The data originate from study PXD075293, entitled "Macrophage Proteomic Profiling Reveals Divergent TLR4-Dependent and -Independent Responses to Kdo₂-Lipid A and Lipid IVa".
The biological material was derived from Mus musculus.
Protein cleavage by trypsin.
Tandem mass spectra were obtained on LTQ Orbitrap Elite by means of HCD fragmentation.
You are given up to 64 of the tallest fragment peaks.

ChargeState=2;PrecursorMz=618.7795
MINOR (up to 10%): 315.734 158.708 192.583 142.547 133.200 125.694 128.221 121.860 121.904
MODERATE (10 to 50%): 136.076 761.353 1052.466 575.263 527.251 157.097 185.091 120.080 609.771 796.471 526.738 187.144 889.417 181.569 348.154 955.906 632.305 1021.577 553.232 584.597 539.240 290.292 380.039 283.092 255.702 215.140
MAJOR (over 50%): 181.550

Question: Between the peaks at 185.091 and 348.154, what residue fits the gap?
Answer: Taking the difference yields 163.063, in agreement with tyrosine (Y), residue mass 163.063.

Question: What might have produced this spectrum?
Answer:
1. SPYQEFTDHL: 99%

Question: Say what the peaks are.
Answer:
immonium F: 120.08
immonium Y: 136.08
a(2)+: 157.10
b(2)+: 185.09
b(3)+: 348.15
y(8)++: 526.74
b(9)++: 553.23
y(9)++: 575.26
parent-H2O++: 609.77
y(5)+: 632.31
y(6)+: 761.35
y(7)+: 889.42
y(8)+: 1052.47